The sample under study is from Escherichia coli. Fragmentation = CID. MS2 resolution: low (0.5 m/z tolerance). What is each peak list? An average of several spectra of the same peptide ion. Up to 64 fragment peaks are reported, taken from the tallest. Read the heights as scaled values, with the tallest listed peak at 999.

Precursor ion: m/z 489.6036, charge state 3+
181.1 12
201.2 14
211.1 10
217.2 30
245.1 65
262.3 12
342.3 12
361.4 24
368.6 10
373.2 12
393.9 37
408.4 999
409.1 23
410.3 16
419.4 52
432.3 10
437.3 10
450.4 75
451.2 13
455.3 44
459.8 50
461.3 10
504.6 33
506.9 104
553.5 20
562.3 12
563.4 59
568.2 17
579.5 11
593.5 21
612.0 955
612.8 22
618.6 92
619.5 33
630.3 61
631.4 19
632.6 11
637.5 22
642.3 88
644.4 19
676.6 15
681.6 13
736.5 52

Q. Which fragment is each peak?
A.
  217.2 a2
  245.1 b2
  361.4 y3
  393.9 y7(2+)
  408.4 y11(3+)
  419.4 b7(2+)
  450.4 y8(2+)
  455.3 b4
  506.9 y9(2+)
  563.4 y10(2+)
  612.0 y11(2+)
  630.3 y6
  631.4 y6 isotope

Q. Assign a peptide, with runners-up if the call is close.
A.
1. DEPILLRPGDSVR	0.99

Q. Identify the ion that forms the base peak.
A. The identity of the m/z 408.4 peak is y11(3+): the last 11 residues (PILLRPGDSVR), charge 3+.

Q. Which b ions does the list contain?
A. b2, b4 and b7.

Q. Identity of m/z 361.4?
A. m/z 361.4 is assigned as y3, that is, the last 3 residues (SVR), charge 1+.